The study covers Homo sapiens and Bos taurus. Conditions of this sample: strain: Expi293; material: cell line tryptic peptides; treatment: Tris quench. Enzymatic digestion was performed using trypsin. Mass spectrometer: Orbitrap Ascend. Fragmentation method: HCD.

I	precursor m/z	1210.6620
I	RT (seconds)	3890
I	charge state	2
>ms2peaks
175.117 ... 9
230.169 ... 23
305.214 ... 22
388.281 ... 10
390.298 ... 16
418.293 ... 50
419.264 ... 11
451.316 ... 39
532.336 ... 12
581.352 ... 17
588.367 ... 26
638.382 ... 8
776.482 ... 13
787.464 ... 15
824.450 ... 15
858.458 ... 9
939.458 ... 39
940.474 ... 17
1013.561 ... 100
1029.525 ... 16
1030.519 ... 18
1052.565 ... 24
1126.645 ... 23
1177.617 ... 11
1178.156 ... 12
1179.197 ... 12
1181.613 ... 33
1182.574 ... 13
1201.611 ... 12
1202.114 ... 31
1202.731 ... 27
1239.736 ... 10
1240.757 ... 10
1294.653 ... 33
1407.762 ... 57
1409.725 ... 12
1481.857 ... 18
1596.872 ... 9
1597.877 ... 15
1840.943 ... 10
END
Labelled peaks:
  1013.561 y6
  1407.762 b10
  418.293 b1
  451.316 y1
  939.458 b6
  1181.613 b8
  1294.653 b9
  588.367 y2
  1052.565 b7
  1126.645 y7
  305.214 tag ion
  1481.857 y10
  581.352 b2
  390.298 a1
  824.450 b5
  787.464 y4
  1597.877 y11 13C
  1239.736 y8
  1596.872 y11
  638.382 b3
Likeliest peptide: [+304.2071]-IYGADDIELLPEAQHK[+304.2071]
Estimated confidence: near certain
Mods: a TMTpro tag on the N-terminus and a TMTpro tag on K16
Monoisotopic mass: 2419.3244 Da
Precursor mass error: -6.2 ppm
Explained intensity: 67%
Cleavages seen: 12 of 15
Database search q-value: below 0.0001
Source protein: C-1-tetrahydrofolate synthase, cytoplasmic (MTHFD1, P11586)
Location: 833-848
Measured neutral mass: 2419.309 Da
Order not shown by the fragments: A4-D5, P11-E12, A13-Q14